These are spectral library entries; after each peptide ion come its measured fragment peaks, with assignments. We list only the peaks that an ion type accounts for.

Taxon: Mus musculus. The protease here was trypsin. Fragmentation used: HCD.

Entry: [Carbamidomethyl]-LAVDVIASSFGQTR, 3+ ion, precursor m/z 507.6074
-----
m/z 120.0808, Int. 67 immonium F
m/z 141.0658, Int. 4 int(AS-H2O)
m/z 143.1177, Int. 73 a_1
m/z 147.0759, Int. 5 int(SS-CO)
m/z 157.1332, Int. 4 int(IA-CO)
m/z 158.0923, Int. 4 y_1-NH3
m/z 159.0759, Int. 4 int(AS)
m/z 171.1122, Int. 5 b_1
m/z 175.0706, Int. 4 int(SS)
m/z 175.1186, Int. 21 y_1
m/z 185.1287, Int. 4 int(IA)
m/z 187.1068, Int. 7 int(VD-CO)
m/z 207.1125, Int. 15 int(SF-CO)
m/z 213.1594, Int. 4 int(VI)
m/z 214.1545, Int. 35 a_2
m/z 215.1022, Int. 6 int(VD)
m/z 235.1062, Int. 4 int(SF)
m/z 242.1493, Int. 56 b_2
m/z 259.1400, Int. 5 y_2-NH3
m/z 276.1651, Int. 7 y_2
m/z 286.1400, Int. 6 int(AVD)
m/z 304.6602, Int. 8 y_5²⁺
m/z 314.1706, Int. 10 int(VDV)
m/z 339.1698, Int. 4 y_6-H2O²⁺
m/z 341.2166, Int. 21 b_3
m/z 404.2235, Int. 9 y_3
m/z 444.2197, Int. 4 y_4-NH3
m/z 456.2443, Int. 100 b_4
m/z 461.2457, Int. 87 y_4
m/z 527.3173, Int. 20 a_5
m/z 555.3130, Int. 63 b_5
m/z 608.3148, Int. 53 y_5
m/z 668.3983, Int. 16 b_6
m/z 695.3453, Int. 37 y_6
m/z 782.3759, Int. 57 y_7
m/z 835.4018, Int. 11 y_8-H2O
m/z 853.4138, Int. 42 y_8
m/z 948.4859, Int. 6 y_9-H2O
-----
Confidence: 0.90

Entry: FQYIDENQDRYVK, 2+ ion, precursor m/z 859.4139
-----
m/z 120.0809, Int. 55 immonium F
m/z 129.1022, Int. 6 y_1-H2O
m/z 130.0863, Int. 7 y_1-NH3
m/z 136.0756, Int. 10 immonium Y
m/z 147.1127, Int. 12 y_1
m/z 246.1808, Int. 5 y_2
m/z 248.1392, Int. 5 a_2
m/z 259.1075, Int. 19 b_2-NH3
m/z 264.1339, Int. 2 int(QY-CO)
m/z 276.1340, Int. 100 b_2
m/z 292.1286, Int. 2 int(QY)
m/z 392.1831, Int. 3 int(YID)
m/z 405.2139, Int. 1 int(QYI)
m/z 409.2436, Int. 4 y_3
m/z 422.1693, Int. 3 b_3-NH3
m/z 439.1972, Int. 39 b_3
m/z 524.2867, Int. 3 a_4
m/z 526.2621, Int. 3 y_8²⁺
m/z 552.2786, Int. 3 b_4
m/z 565.3453, Int. 17 y_4
m/z 583.7742, Int. 2 y_9²⁺
m/z 640.3184, Int. 4 y_10²⁺
m/z 649.2926, Int. 1 b_5-H2O
m/z 655.2897, Int. 3 b_10²⁺
m/z 667.3099, Int. 2 b_5
m/z 680.3723, Int. 5 y_5
m/z 713.3362, Int. 2 y_11-NH3²⁺
m/z 721.8481, Int. 20 y_11²⁺
m/z 736.8228, Int. 2 b_11²⁺
m/z 776.8737, Int. 3 y_12-H2O²⁺
m/z 785.8785, Int. 6 y_12²⁺
m/z 808.4304, Int. 5 y_6
m/z 850.4072, Int. 4 precursor-H2O²⁺
m/z 850.9024, Int. 7 precursor-NH3²⁺
m/z 922.4752, Int. 13 y_7
m/z 1020.4349, Int. 3 b_8-H2O
m/z 1033.5055, Int. 4 y_8-H2O
m/z 1038.4525, Int. 3 b_8
m/z 1051.5148, Int. 20 y_8
m/z 1148.5289, Int. 3 y_9-H2O
m/z 1149.5261, Int. 6 y_9-NH3
m/z 1166.5435, Int. 41 y_9
m/z 1261.6108, Int. 2 y_10-H2O
m/z 1262.6028, Int. 3 y_10-NH3
m/z 1279.6271, Int. 23 y_10
m/z 1309.5739, Int. 3 b_10
m/z 1424.6686, Int. 3 y_11-H2O
m/z 1425.6664, Int. 5 y_11-NH3
m/z 1442.6899, Int. 39 y_11
m/z 1472.6498, Int. 3 b_11
m/z 1543.7129, Int. 3 a_12
m/z 1553.7145, Int. 1 b_12-H2O
m/z 1571.7120, Int. 4 b_12
-----
Confidence: 0.99